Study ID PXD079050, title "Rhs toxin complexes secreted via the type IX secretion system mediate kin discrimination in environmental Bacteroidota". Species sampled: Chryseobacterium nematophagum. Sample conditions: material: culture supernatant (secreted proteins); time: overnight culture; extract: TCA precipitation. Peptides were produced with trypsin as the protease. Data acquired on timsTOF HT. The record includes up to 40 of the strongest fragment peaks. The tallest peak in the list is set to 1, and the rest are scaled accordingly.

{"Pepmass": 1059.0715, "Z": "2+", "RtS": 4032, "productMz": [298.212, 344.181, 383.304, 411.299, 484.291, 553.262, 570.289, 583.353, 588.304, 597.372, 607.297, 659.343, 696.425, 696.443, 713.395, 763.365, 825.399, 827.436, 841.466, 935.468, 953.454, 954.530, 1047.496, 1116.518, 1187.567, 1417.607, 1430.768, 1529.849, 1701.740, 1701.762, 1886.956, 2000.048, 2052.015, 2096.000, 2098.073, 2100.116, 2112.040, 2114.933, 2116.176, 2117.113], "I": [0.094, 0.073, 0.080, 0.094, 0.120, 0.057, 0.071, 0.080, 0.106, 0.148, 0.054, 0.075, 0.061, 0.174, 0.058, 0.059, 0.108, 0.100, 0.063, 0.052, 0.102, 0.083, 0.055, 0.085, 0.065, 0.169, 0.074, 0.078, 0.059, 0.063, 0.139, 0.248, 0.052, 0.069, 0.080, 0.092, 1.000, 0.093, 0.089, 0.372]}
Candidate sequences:
#1 KGAATNAVQIAEYIVENNLV - 0.90
Mods: none; Molecular formula: C93H153N25O31; Monoisotopic mass: 2116.1164 Da; Bond coverage: 8 of 19; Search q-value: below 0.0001; Protein match: Aspartate-semialdehyde dehydrogenase (asd, A0A3M7TC53); Position in protein: 311-330; Taxon: Chryseobacterium nematophagum
Identified fragments: y5-H2O = 570.289, y5 = 588.304, b13²⁺ = 659.343, b8 = 713.395, b9 = 841.466, b18-NH3²⁺ = 935.468, b10 = 954.530, b14 = 1430.768, b15 = 1529.849, b18 = 1886.956, b19 = 2000.048